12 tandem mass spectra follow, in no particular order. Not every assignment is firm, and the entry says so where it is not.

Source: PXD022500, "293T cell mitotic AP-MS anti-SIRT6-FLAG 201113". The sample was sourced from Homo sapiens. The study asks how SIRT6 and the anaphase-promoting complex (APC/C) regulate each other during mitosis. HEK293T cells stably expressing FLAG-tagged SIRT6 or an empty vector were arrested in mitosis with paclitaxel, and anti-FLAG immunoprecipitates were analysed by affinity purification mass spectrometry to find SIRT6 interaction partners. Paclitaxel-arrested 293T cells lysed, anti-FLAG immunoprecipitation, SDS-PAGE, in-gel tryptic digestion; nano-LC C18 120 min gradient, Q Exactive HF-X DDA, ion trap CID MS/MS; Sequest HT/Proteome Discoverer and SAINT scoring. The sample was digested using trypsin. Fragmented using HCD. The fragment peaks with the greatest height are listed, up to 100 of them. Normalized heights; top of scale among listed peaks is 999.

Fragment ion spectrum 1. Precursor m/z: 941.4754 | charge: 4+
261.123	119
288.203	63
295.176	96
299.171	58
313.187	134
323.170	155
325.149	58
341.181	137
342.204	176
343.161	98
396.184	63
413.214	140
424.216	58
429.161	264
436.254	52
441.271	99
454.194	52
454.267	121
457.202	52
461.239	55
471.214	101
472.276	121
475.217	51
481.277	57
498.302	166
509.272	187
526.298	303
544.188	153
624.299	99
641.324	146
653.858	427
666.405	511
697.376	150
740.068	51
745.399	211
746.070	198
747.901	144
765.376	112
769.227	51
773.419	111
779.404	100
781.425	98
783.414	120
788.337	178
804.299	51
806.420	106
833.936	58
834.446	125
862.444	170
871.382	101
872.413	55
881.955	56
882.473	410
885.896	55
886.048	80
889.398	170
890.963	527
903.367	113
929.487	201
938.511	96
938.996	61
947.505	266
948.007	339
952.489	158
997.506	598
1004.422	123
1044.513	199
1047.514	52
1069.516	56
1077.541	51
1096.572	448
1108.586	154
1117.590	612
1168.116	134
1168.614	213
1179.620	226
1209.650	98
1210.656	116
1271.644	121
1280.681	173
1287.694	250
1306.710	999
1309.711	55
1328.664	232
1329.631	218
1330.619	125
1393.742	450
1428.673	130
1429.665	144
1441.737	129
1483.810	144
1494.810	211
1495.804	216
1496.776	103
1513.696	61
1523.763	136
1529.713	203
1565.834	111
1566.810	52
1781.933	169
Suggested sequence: GIQNIDPESDPYVTPGSVLGGTATSPIVDTDHQLLR
How sure: 99%
Calculated monoisotopic mass: 3761.8748 Da; Precursor mass error: -0.6 ppm; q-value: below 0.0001
Ion assignments: int PY 261.123; y2 288.203; b3 299.171; int PGSV 341.181; int NID 343.161; b4-NH3 396.184; b4 413.214; int DPES 429.161; int PGSVL 454.267; int PYVT 461.239; int DPYV 475.217; a5 498.302; b5-NH3 509.272; b5 526.298; b6-NH3 624.299; b6 641.324; y11^2+ 653.858; y5 666.405; y12^2+ 697.376; y22^3+ 745.399; y13^2+ 747.901; y6 781.425; y14^2+ 783.414; y15^2+ 833.936; y16^2+ 862.444; y17-H2O^2+ 881.955; y7 882.473; y17^2+ 890.963; y18-NH3^2+ 938.996; y18^2+ 947.505; y18^2+ iso1 948.007; y8 997.506; y9 1096.572; y22-H2O^2+ 1108.586; y22^2+ 1117.590; y23^2+ 1168.116; y23^2+ iso1 1168.614; y10 1209.650; y10 iso1 1210.656; y11 1306.710; y12 1393.742; b13 1428.673; b13 iso1 1429.665; b14 1529.713; y14 1565.834

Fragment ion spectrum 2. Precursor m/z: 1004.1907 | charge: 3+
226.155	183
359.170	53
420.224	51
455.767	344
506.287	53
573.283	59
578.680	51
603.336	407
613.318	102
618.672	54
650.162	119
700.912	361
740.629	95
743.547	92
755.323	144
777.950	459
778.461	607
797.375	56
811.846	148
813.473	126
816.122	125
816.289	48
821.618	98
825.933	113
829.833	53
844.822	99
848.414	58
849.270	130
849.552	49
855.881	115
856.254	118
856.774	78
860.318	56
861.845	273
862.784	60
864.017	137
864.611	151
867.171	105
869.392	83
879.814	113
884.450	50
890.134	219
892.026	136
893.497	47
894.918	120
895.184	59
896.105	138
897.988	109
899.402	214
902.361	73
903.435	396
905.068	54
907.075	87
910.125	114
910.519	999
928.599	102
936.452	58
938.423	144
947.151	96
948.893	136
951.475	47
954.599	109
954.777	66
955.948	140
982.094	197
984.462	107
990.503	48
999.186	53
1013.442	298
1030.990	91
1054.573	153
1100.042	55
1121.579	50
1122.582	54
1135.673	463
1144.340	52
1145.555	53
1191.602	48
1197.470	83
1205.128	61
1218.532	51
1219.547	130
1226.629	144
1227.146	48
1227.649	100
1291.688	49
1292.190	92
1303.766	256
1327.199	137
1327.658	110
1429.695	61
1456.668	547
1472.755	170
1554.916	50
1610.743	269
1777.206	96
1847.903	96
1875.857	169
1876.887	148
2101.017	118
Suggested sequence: TAWAETSRPPETEPGPPAPKPPLPPPHR
How sure: 90%
Calculated monoisotopic mass: 3009.5461 Da; Precursor mass error: +1.4 ppm; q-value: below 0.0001
Ion assignments: b3 359.170; int PGPPA 420.224; y8^2+ 455.767; y4 506.287; y5 603.336; y13^2+ 700.912; y15^2+ 777.950; y7 813.473; y8-NH3 893.497; b8 903.435; y8 910.519; y20^2+ 1054.573; y10 1135.673; y12 1303.766; b13 1456.668; b15 1610.743; b20 2101.017

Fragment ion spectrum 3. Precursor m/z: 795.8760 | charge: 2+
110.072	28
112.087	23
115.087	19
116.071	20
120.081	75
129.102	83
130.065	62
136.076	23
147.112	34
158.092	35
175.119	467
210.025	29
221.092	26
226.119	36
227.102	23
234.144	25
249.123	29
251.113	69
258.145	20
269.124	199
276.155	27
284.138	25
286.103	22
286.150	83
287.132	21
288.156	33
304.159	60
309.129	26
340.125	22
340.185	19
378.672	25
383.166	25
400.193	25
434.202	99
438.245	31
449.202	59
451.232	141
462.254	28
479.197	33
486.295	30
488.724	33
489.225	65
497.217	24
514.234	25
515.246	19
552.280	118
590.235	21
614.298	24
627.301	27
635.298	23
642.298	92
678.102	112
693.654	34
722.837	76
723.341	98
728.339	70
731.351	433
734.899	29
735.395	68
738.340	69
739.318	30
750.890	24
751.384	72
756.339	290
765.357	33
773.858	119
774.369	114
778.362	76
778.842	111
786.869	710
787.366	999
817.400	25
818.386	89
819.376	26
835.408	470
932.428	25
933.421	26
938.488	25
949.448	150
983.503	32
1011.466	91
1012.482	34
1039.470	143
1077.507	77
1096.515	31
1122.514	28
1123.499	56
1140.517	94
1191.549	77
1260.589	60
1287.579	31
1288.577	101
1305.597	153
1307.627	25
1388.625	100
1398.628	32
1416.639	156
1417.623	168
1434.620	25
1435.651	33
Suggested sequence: ERNNQNPWTFER
How sure: 99%
Calculated monoisotopic mass: 1589.7335 Da; Precursor mass error: +2.5 ppm; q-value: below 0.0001
Ion assignments: immonium R-NH3 112.087; immonium F 120.081; y1-NH3 158.092; y1 175.119; int TF 249.123; b2-NH3 269.124; int PW 284.138; b2 286.150; y2-NH3 287.132; y2 304.159; b6^2+ 378.672; b3-NH3 383.166; b3 400.193; y3-NH3 434.202; y3 451.232; b4-NH3 497.217; b4 514.234; y4 552.280; a5 614.298; b10-H2O^2+ 635.298; b5 642.298; y11-NH3^2+ 722.837; y11-NH3^2+ iso1 723.341; a6 728.339; y11^2+ 731.351; b6-NH3 739.318; b6 756.339; precursor-H2O^2+ 786.869; precursor-NH3^2+ 787.366; y6-H2O 817.400; y6-NH3 818.386; y6 835.408; y7-NH3 932.428; y7 949.448; b8 1039.470; y8 1077.507; b9-H2O 1122.514; b9-NH3 1123.499; b9 1140.517; y9 1191.549; b10 1287.579; y10-NH3 1288.577; y10 1305.597; a11 1388.625; b11-H2O 1398.628; b11 1416.639

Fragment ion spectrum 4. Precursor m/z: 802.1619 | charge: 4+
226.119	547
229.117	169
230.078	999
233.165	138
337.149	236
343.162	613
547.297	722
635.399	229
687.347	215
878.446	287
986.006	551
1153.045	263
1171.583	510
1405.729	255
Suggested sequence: DNIIDLFLYQPQYLNAIQTM[Oxidation]C[Carbamidomethyl]PHILR
How sure: 60%
Ion assignments: int QP 226.119; int ID 229.117; b2 230.078; b3 343.162; y5 635.399; int PQYLNA 687.347; y16^2+ 986.006; y9 1171.583

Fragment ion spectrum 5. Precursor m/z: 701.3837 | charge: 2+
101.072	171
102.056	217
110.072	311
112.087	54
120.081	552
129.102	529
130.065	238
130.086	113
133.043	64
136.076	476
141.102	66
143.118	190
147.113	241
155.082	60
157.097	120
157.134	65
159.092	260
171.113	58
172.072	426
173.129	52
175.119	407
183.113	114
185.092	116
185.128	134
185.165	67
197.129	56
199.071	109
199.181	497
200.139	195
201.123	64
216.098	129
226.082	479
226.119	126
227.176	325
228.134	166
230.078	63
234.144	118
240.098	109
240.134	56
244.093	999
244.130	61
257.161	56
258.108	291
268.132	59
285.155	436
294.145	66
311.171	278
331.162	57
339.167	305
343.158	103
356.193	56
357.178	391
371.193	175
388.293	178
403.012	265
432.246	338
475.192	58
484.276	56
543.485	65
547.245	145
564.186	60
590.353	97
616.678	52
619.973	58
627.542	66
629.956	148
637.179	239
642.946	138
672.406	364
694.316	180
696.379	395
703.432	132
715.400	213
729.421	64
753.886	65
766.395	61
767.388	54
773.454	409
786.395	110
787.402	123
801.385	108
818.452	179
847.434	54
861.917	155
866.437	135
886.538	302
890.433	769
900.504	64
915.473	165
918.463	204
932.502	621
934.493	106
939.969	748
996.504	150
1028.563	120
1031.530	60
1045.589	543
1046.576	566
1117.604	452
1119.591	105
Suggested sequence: ENIINDLSDKLK
How sure: 99%
Calculated monoisotopic mass: 1400.7511 Da; Precursor mass error: +1.2 ppm; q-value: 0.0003
Ion assignments: a1 102.056; y1-H2O 129.102; y1-NH3 130.086; y1 147.113; a2 216.098; b2-H2O 226.082; b2 244.093; int SDK 331.162; b3-H2O 339.167; int IND 343.158; b3 357.178; y3 388.293; y5 590.353; y6 703.432; y7 818.452; y8-NH3 915.473; y8 932.502; y9-NH3 1028.563; y9 1045.589

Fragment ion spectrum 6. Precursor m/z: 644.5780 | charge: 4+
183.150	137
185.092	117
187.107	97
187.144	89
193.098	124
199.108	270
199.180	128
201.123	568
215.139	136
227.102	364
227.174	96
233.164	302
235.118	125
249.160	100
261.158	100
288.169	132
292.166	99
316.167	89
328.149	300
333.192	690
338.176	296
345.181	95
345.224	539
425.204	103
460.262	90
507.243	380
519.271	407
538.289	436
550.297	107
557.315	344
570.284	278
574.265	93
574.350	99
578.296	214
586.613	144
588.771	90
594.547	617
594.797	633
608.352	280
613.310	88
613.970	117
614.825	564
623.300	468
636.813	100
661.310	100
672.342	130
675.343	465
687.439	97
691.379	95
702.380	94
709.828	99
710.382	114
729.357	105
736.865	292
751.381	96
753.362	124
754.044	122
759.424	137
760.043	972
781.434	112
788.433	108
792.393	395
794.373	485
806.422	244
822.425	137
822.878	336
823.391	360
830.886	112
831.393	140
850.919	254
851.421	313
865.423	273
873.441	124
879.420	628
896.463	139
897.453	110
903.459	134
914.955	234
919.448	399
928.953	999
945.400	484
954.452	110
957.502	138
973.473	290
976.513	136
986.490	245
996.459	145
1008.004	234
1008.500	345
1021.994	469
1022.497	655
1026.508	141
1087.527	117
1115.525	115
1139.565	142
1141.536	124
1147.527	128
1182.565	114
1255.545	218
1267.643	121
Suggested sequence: TVPPETLHIDEDDRPELVWWK
How sure: 99%
Calculated monoisotopic mass: 2574.2755 Da; Precursor mass error: +2.9 ppm; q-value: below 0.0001
Ion assignments: b2 201.123; y2-NH3 316.167; int PET 328.149; y2 333.192; int PPET 425.204; y3 519.271; int PPETL 538.289; y8^2+ 557.315; y18^4+ 570.284; int PETLH 578.296; y19^4+ 594.547; y19^4+ iso1 594.797; y14^3+ 613.310; y9^2+ 614.825; y10^2+ 672.342; int PPETLH 675.343; int PETLHI 691.379; y11^2+ 736.865; y18^3+ 760.043; y19^3+ 792.393; y12^2+ 794.373; y13^2+ 850.919; y13^2+ iso1 851.421; y14^2+ 919.448; y16^2+ 1026.508; y18^2+ 1139.565

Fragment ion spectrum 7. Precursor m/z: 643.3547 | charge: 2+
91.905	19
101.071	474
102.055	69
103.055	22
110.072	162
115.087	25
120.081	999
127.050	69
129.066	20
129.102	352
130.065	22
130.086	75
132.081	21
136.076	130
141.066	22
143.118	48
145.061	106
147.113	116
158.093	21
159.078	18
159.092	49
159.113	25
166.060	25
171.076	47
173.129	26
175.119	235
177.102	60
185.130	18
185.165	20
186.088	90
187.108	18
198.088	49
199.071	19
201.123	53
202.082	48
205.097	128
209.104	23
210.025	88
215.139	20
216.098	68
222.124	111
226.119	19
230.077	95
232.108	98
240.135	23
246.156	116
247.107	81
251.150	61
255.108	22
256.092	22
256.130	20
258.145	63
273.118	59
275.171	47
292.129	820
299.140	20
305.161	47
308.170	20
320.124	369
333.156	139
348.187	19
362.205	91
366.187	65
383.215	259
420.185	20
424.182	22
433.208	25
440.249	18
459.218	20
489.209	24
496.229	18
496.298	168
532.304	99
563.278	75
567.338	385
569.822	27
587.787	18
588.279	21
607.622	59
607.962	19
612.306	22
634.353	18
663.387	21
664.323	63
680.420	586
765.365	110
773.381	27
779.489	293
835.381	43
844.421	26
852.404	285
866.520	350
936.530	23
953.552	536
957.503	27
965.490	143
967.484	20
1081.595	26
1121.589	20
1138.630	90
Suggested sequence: FGQSSVLAIHAR
How sure: 99%
Calculated monoisotopic mass: 1284.6939 Da; Precursor mass error: +0.8 ppm; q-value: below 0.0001
Ion assignments: immonium Q 101.071; immonium H 110.072; immonium F 120.081; y1-NH3 158.093; int SV-CO 159.113; y1 175.119; a2 177.102; int LA 185.130; int GQ 186.088; int SV 187.108; int QS-H2O 198.088; b2 205.097; int HA 209.104; int QS 216.098; y2 246.156; int IH 251.150; int GQS-H2O 255.108; int GQS 273.118; a3 305.161; b3 333.156; y3-NH3 366.187; y3 383.215; b4 420.185; b5-H2O 489.209; y4 496.298; y10-H2O^2+ 532.304; y5 567.338; y11^2+ 569.822; b6-H2O 588.279; precursor-H2O^2+ 634.353; y6-NH3 663.387; y6 680.420; b8-NH3 773.381; y7 779.489; y8 866.520; y9-NH3 936.530; y9 953.552; y11 1138.630

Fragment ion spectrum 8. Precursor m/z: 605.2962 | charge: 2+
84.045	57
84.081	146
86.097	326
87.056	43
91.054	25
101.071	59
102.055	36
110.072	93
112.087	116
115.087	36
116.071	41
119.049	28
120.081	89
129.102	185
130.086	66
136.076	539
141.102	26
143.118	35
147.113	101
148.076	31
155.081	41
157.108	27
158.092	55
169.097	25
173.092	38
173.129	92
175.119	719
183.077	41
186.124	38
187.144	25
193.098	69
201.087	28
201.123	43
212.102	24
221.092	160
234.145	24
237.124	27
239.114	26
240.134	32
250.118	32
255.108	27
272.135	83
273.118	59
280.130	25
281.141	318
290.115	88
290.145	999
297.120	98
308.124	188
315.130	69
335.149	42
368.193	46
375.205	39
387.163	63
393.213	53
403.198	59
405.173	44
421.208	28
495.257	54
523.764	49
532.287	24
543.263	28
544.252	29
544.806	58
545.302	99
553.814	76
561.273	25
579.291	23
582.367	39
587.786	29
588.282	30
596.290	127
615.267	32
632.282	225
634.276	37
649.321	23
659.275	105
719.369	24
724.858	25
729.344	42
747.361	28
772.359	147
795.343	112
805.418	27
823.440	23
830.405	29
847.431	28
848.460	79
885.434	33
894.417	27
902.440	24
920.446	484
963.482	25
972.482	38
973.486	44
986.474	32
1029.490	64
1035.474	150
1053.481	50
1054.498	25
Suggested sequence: YGSIIDRDDR
How sure: 99%
Calculated monoisotopic mass: 1208.5786 Da; Precursor mass error: -0.6 ppm; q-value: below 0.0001
Ion assignments: immonium L/I 86.097; immonium R-NH3 112.087; immonium Y 136.076; y1-H2O 157.108; y1-NH3 158.092; int SI-CO 173.129; y1 175.119; a2 193.098; int SI 201.123; b2 221.092; y2-H2O 272.135; y2-NH3 273.118; a3 280.130; b3-H2O 290.115; y2 290.145; b3 308.124; y3-H2O 387.163; a4 393.213; b4-H2O 403.198; y3 405.173; b4 421.208; y8^2+ 495.257; y9^2+ 523.764; y4-H2O 543.263; y4-NH3 544.252; y4 561.273; precursor-H2O^2+ 596.290; b6 649.321; y5-NH3 659.275; y6-NH3 772.359; b7 805.418; y7-NH3 885.434; b8-H2O 902.440; b8 920.446; y8-NH3 972.482; y8-NH3 iso1 973.486; y9-NH3 1029.490; b9 1035.474

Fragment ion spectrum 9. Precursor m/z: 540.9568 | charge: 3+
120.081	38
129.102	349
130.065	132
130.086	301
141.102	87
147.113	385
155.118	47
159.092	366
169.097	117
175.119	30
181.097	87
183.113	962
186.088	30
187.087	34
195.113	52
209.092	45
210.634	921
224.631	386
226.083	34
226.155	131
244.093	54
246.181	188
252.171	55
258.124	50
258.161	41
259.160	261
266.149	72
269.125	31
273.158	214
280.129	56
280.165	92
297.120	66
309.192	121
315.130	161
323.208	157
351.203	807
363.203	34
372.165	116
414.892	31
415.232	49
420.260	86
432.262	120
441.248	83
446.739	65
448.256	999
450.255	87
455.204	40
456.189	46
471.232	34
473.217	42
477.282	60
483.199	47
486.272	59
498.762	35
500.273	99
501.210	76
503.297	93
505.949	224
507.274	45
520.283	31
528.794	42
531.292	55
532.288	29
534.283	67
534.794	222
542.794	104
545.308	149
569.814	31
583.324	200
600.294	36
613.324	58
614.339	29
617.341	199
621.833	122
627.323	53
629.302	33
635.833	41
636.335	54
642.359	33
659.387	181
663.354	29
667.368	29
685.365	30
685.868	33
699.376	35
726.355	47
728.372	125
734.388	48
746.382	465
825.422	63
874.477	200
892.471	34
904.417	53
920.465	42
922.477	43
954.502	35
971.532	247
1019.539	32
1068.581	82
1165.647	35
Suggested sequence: GNPGVAGLPGAQGPPGFK
How sure: 25%
Runners-up: GNPGVAGPLGAQGPPGFK (prob. 20%); MSDVTIVKEGWVQK at M+1 (prob. 10%)
Ion assignments under the best match: immonium F 120.081; y1-H2O 129.102; y1-NH3 130.086; y1 147.113; y4^2+ 224.631; b3 269.125; y5^2+ 273.158; y3 351.203; y4 448.256; y11^2+ 534.794; y5 545.308; b9-NH3 746.382; y11 1068.581

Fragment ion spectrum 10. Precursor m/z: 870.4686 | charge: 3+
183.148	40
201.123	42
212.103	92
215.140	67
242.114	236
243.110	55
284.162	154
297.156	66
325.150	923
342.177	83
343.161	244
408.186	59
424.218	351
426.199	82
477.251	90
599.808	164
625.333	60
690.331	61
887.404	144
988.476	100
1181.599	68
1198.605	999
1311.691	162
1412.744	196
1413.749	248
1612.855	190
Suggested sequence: [Acetyl]-AQTVQNVTLSLTLPITC[Carbamidomethyl]HIC[Carbamidomethyl]LGK
How sure: 90%
Calculated monoisotopic mass: 2608.3717 Da; Precursor mass error: +4.7 ppm; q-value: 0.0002
Ion assignments: int TV 201.123; int TL 215.140; b2 242.114; int QN 243.110; b3-H2O 325.150; int VQN 342.177; b3 343.161; b4-H2O 424.218; y4 477.251; y10^2+ 599.808; y8 988.476; y10 1198.605; y11 1311.691; y12 1412.744; y12 iso1 1413.749; y14 1612.855

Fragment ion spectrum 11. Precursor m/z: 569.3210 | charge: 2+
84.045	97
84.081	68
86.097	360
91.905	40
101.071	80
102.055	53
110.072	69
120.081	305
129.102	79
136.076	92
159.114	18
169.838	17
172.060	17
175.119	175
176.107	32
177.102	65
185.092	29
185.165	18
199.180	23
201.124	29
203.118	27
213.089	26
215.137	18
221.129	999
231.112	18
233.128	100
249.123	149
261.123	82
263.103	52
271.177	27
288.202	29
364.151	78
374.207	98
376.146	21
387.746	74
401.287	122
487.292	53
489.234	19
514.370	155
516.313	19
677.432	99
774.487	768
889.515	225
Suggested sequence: TFDPYIIIR
How sure: 99%
Calculated monoisotopic mass: 1136.6230 Da; Precursor mass error: +3.9 ppm; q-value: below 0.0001
Ion assignments: immonium L/I 86.097; immonium F 120.081; immonium Y 136.076; y1 175.119; int DP-CO 185.092; int DP 213.089; a2 221.129; b2-H2O 231.112; int PY-CO 233.128; b2 249.123; int PY 261.123; int FD 263.103; y2-NH3 271.177; y2 288.202; b3 364.151; int PYI 374.207; y6^2+ 387.746; y3 401.287; int PYII 487.292; int DPYI 489.234; y4 514.370; y5 677.432; y6 774.487; y7 889.515

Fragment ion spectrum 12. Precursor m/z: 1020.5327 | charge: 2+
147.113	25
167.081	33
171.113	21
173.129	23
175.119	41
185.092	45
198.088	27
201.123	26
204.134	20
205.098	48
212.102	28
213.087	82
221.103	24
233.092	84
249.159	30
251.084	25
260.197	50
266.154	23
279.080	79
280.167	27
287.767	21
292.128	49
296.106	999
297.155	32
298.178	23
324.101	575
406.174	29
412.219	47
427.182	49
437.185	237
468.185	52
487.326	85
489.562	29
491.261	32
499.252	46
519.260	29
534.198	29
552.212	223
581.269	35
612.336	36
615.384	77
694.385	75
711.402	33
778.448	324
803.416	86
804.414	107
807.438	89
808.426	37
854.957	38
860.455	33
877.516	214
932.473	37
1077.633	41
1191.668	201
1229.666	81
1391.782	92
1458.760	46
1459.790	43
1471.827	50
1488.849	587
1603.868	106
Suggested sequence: C[Carbamidomethyl]YLDPSLNSLVYQNILK
How sure: 99%
Calculated monoisotopic mass: 2039.0398 Da; Precursor mass error: +5.4 ppm; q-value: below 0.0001
Ion assignments: y1 147.113; int PS-H2O 167.081; int SL-CO 173.129; int PS 185.092; int SL 201.123; int DP 213.087; y2 260.197; int PSL-H2O 280.167; int YQ 292.128; a2 296.106; int PSL 298.178; b2 324.101; int YQN 406.174; int PSLN 412.219; b3 437.185; y4 487.326; int PSLNS 499.252; int YQNI 519.260; b4-H2O 534.198; b4 552.212; int PSLNSL 612.336; y5 615.384; y6 778.448; y7 877.516; y9 1077.633; y10 1191.668; y12 1391.782; y13-NH3 1471.827; y13 1488.849; y14 1603.868